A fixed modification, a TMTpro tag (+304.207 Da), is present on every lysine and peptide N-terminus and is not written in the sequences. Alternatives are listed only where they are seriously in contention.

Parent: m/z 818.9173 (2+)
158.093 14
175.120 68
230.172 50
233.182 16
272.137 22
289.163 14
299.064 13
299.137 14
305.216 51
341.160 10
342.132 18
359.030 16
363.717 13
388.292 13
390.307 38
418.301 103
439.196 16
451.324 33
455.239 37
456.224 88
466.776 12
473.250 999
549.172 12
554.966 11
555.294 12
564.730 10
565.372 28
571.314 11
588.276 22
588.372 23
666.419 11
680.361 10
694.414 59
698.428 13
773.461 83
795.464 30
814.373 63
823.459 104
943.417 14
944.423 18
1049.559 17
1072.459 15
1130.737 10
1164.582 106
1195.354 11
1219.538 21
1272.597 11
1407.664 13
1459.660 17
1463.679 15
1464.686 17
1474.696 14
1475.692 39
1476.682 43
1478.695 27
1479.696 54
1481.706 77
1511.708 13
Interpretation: LFEEPEDPSNR - confident, 99%
Mods: only the fixed ones | Calculated mass: 1635.8065 Da | Precursor error: +8.3 ppm | Observed mass: 1635.820 Da | Stretches of unproven order: P5-E6, P8-S9
Matched peaks: 473.250 (y4), 1164.582 (b7), 823.459 (b4), 418.301 (b1), 456.224 (y4-NH3), 175.120 (y1), 814.373 (y7), 694.414 (b3), 305.216 (whole tag), 390.307 (a1), 455.239 (y4-H2O), 795.464 (a4), 565.372 (b2), 588.276 (y5), 272.137 (y2-NH3), 1219.538 (y10), 342.132 (int. PED), 1049.559 (b6), 1072.459 (y9), 943.417 (y8), 299.137 (int. PSN), 158.093 (y1-NH3), 289.163 (y2), 666.419 (a3)

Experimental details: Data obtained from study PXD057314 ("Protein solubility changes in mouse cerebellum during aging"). The sample material stems from Mus musculus. The proteins had been digested by trypsin. The instrument in this experiment was Orbitrap Exploris 480; ions were fragmented by HCD.